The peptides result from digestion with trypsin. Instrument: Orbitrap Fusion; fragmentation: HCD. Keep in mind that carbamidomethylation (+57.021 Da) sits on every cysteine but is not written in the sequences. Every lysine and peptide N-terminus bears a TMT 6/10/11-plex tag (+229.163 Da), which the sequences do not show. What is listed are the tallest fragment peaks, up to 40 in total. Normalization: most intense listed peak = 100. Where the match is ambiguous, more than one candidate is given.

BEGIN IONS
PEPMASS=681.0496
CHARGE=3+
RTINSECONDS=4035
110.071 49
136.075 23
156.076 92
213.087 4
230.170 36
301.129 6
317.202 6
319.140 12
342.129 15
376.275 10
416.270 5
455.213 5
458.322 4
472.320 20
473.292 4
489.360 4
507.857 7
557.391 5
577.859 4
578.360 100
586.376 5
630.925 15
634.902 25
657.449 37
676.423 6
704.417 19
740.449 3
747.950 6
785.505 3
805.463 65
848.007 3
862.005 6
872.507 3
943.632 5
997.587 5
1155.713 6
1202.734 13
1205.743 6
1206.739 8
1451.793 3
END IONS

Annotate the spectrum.
156.076 -> y(1) +H; 319.140 -> y(2) +Y; 317.202 -> b(1) +S; 416.270 -> b(2) +V; 473.292 -> b(3) +G; 586.376 -> b(4) +L; 943.632 -> b(5) +K; 472.320 -> b(5)(2+); 1155.713 -> b(7) +PD; 578.360 -> b(7)(2+); 634.902 -> b(8)(2+) +I; 747.950 -> b(10)(2+) +PE; 805.463 -> b(11)(2+) +D; 862.005 -> b(12)(2+) +L; 301.129 -> y(2)-H2O; 213.087 -> PD internal; 342.129 -> PED internal; 455.213 -> DIPE internal; 110.071 -> immonium H; 136.075 -> immonium Y; 230.170 -> tag ion

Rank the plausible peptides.
1) SVGLKPDIPEDLYH (confidence 0.99)

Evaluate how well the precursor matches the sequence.
Error in ppm: -1.4 (calculated m/z 681.0505).